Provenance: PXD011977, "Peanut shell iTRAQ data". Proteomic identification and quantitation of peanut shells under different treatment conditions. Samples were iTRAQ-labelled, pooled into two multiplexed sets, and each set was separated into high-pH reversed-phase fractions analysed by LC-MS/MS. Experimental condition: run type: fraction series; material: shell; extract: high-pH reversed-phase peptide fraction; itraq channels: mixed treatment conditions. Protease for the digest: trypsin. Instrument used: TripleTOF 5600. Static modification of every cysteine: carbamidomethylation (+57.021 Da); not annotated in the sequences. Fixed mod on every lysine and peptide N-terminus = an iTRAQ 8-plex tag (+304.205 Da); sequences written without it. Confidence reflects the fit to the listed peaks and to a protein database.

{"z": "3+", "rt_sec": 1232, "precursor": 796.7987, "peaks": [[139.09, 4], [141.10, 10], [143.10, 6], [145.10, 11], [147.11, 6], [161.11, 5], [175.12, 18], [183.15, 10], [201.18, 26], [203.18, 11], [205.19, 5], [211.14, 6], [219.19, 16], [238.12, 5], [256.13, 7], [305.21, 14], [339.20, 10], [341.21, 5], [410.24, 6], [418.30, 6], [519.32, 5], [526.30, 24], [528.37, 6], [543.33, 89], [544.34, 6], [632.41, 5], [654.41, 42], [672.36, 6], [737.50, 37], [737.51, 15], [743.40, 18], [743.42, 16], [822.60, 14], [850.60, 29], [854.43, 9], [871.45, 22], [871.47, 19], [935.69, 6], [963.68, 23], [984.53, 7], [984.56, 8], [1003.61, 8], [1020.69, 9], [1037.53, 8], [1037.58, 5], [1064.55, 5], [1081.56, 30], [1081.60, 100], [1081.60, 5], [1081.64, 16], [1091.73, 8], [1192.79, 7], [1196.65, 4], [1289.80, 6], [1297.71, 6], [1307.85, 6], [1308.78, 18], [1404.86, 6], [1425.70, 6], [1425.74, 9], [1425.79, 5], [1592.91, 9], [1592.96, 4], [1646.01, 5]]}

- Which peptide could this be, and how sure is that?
  1) KLIGATDPLQAEPGTIR (99%)

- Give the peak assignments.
  1081.60 -> y10; 543.33 -> y5; 654.41 -> b7²⁺; 850.60 -> b2; 526.30 -> y5-NH3; 963.68 -> b3; 871.47 -> y8; 175.12 -> y1; 743.40 -> y7; 737.51 -> b1; 305.21 -> whole tag; 822.60 -> a2; 183.15 -> int. PL-CO; 339.20 -> int. PLQ; 854.43 -> y8-NH3; 1020.69 -> b4; 1425.74 -> y14; 1091.73 -> b5; 256.13 -> int. PGT; 1192.79 -> b6; 984.53 -> y9; 672.36 -> y6; 1289.80 -> b7-H2O; 935.69 -> a3; 211.14 -> int. PL; 1404.86 -> b8; 1064.55 -> y10-NH3; 1646.01 -> b10; 238.12 -> int. PGT-H2O

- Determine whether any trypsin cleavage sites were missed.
  Missed cleavage count: 1; located after K1.

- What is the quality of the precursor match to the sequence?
  -10.7 ppm, based on a calculated m/z of 796.8072.